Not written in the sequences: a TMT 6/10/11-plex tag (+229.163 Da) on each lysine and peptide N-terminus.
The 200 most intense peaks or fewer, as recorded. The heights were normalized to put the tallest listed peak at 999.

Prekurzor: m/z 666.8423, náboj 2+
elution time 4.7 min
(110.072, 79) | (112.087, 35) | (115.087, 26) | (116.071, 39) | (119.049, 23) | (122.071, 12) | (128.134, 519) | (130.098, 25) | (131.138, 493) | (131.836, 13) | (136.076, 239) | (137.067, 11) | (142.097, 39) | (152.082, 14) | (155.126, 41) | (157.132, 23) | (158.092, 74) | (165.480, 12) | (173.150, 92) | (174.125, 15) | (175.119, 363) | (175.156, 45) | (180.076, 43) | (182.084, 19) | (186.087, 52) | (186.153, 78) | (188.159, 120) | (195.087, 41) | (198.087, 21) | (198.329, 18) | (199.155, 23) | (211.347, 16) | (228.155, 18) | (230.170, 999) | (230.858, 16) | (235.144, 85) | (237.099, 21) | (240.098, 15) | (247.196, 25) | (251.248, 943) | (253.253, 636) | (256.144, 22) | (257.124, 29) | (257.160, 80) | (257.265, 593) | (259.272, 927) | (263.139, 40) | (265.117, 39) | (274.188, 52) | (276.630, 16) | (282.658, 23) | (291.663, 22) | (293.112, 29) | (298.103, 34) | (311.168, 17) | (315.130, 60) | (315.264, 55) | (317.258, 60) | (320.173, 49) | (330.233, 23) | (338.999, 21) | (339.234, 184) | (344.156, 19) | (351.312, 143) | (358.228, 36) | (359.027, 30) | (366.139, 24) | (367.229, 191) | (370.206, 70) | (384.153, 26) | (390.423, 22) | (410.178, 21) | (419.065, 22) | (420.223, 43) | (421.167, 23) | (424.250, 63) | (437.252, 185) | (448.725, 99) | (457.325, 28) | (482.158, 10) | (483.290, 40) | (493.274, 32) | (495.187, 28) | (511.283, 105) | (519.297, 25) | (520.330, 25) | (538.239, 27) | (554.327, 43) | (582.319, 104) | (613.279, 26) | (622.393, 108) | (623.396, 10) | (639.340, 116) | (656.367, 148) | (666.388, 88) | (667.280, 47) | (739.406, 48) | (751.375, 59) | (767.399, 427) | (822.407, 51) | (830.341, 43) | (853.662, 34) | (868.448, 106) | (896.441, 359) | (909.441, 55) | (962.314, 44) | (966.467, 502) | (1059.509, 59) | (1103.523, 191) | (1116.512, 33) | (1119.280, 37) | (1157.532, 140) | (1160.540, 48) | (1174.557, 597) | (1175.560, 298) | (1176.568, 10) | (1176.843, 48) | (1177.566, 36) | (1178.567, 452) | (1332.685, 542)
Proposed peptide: HGSAGQEYVR
How sure: 0.90
Not ruled out: none close
Precursor mass error: -6.3 ppm | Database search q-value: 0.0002 | Source protein: Dehydrin 2 (Dhn2, O04117) | Protein positions: 180-189 | Taxon: Pisum sativum | Neutral mass: 1331.670 Da
Peak annotations: 175.119: y1 | 274.188: y2 | 437.252: y3 | 751.375: y6 | 822.407: y7 | 909.441: y8 | 966.467: y9 | 367.229: b1 | 424.250: b2 | 511.283: b3 | 582.319: b4 | 639.340: b5 | 320.173: b5^2 | 767.399: b6 | 896.441: b7 | 448.725: b7^2 | 1059.509: b8 | 158.092: y1-NH3 | 257.160: y2-NH3 | 420.223: y3-NH3 | 493.274: b3-H2O | 311.168: b5-H2O^2 | 339.234: a1 | 483.290: a3 | 554.327: a4 | 739.406: a6 | 868.448: a7 | 1332.685: parent | 257.124: internal AGQ | 315.130: internal GQE | 344.156: internal SAGQ | 110.072: imm H | 112.087: imm R-NH3 | 136.076: imm Y | 230.170: intact tag | 128.134: tag reporter | 131.138: tag reporter

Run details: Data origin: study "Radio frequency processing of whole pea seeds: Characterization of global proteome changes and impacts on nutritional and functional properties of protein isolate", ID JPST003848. The sample was obtained from Lathyrus oleraceus subsp. oleraceus. Sample details: material: seed protein isolate. Protein digestion was performed with trypsin. What were the spectra measured on? Q Exactive.